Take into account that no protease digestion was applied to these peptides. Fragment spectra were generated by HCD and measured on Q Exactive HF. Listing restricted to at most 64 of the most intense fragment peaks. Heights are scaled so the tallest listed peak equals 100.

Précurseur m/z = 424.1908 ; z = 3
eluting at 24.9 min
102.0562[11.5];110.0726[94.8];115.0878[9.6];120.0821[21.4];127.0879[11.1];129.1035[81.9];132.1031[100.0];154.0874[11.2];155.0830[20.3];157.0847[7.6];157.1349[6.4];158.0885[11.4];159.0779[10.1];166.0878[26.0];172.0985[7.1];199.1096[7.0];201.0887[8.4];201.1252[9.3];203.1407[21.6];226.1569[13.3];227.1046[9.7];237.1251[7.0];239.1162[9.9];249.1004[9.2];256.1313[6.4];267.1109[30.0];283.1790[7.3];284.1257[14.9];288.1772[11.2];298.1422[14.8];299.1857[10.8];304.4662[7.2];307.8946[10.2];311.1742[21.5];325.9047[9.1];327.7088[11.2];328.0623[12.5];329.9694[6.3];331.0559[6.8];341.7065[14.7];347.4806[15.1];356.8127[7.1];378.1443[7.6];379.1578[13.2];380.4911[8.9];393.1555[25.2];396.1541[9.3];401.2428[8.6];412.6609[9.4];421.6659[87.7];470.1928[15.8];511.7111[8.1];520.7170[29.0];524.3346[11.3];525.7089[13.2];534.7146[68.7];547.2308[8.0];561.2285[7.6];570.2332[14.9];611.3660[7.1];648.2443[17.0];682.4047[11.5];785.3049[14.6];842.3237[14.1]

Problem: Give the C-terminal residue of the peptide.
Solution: Leucine or isoleucine, i.e. L/I.

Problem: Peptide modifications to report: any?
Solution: No modifications to list.

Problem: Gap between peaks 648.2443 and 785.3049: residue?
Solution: The gap amounts to 137.0606; the matching residue is histidine (H) at residue mass 137.0589.

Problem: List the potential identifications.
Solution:
1. HEEHDHGPEAL, probability 99%

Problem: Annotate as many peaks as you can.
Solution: 132.1031 is y1 | 203.1407 is y2 | 267.1109 is b2 | 396.1541 is b3 | 648.2443 is b5 | 785.3049 is b6 | 393.1555 is b6²⁺ | 842.3237 is b7 | 421.6659 is b7²⁺ | 470.1928 is b8²⁺ | 534.7146 is b9²⁺ | 570.2332 is b10²⁺ | 249.1004 is b2-H2O | 378.1443 is b3-H2O | 412.6609 is b7-H2O²⁺ | 525.7089 is b9-H2O²⁺ | 561.2285 is b10-H2O²⁺ | 239.1162 is a2 | 127.0879 is internal GP-CO | 155.0830 is internal GP | 199.1096 is internal PE-CO | 201.0887 is internal EA | 227.1046 is internal PE | 284.1257 is internal GPE | 298.1422 is internal PEA | 102.0562 is immonium E | 110.0726 is immonium H

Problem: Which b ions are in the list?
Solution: b2, b3, b5, b6, b7, b8, b9 and b10.